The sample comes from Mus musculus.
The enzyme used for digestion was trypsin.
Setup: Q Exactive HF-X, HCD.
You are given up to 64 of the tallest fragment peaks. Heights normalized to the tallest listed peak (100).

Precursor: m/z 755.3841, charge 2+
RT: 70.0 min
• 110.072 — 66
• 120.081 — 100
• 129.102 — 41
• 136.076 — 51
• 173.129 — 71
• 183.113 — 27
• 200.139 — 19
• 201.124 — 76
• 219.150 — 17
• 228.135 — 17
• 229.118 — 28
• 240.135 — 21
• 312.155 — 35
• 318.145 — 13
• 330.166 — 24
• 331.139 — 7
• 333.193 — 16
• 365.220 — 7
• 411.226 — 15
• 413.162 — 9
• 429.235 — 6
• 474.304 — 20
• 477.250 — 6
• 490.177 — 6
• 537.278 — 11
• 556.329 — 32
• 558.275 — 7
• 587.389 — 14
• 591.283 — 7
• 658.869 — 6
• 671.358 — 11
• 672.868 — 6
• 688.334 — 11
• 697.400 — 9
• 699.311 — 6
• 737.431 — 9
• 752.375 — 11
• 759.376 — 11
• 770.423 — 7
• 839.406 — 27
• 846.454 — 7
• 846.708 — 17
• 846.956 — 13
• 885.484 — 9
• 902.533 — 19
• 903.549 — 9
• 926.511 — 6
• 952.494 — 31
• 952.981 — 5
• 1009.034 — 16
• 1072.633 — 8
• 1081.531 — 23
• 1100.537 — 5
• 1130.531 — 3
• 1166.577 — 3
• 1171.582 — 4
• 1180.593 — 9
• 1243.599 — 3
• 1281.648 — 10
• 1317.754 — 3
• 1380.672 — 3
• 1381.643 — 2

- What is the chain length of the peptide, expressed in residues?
  13 residues long.

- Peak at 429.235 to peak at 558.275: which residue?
  The peaks are 129.040 apart, matching glutamate (E) with residue mass 129.043.

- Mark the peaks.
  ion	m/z
y(2)	333.193
y(4)	537.278
y(6)	752.375
y(7)	839.406
y(8)	952.494
y(9)	1081.531
y(10)	1180.593
y(11)	1281.648
b(2)	229.118
b(3)	330.166
b(4)	429.235
b(5)	558.275
b(6)	671.358
y(1)-H2O	129.102
b(3)-H2O	312.155
b(4)-H2O	411.226
a(2)	201.124
imm F	120.081

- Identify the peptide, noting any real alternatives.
  EVTVELSSQGFWK
Match probability: 0.99

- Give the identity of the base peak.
  m/z: 120.081 | Ion: imm F | Description: the immonium ion of phenylalanine

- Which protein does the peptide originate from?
  Ribonuclease 3 (Drosha, Q5HZJ0), residues 836 to 848; number of other genes with the same peptide: 1.

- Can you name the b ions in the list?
  b2, b3, b4, b5 and b6.

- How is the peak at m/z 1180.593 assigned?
  The ion y(10) accounts for m/z 1180.593: the last 10 residues (VELSSQGFWK), charge 1+.